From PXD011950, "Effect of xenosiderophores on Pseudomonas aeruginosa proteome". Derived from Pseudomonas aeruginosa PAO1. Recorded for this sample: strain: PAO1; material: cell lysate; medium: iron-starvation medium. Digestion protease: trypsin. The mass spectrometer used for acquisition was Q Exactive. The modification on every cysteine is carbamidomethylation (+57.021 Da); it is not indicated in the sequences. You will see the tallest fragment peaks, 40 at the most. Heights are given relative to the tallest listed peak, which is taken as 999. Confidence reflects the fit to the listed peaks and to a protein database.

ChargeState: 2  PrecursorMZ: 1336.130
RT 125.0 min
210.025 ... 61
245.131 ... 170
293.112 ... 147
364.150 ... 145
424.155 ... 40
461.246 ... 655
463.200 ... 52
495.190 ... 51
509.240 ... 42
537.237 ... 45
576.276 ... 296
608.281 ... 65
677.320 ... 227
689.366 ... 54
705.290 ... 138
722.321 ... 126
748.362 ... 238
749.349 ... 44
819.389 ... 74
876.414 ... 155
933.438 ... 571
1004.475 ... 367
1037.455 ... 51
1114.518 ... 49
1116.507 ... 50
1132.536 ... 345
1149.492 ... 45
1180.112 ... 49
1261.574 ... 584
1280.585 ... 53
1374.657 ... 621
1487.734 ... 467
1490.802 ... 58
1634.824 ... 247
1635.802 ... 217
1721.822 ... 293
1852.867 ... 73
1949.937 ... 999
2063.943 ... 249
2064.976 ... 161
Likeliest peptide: LMYEANPMSFIIEQAGGAATN(deam)GTQR
Reliability: 99%
Next best: none found
Modified residues: deamidation on N21
Formula: C114H179N31O39S2
Calculated mass: 2670.2418 Da
Backbone bonds with an ion: 18 of 24
Species: Pseudomonas aeruginosa
Measured neutral mass: 2670.245 Da
Stretches of unproven order: L1-M2, Y3-E4, P7-M8, G22-R25
Fragment assignments:
b2 245.131
int(YE) 293.112
int(YEA) 364.150
int(MYE) 424.155
y4 461.246
int(PMSF) 463.200
int(MYEA) 495.190
a4 509.240
b4 537.237
y5 576.276
b5 608.281
y6 677.320
int(PMSFII) 689.366
b6-NH3 705.290
b6 722.321
y7 748.362
y8 819.389
y9 876.414
y10 933.438
y11 1004.475
b9 1037.455
y12-H2O 1114.518
y12 1132.536
y13 1261.574
b11-NH3 1280.585
y14 1374.657
y15 1487.734
y16 1634.824
y17 1721.822
b17 1852.867
y19 1949.937
y20 2063.943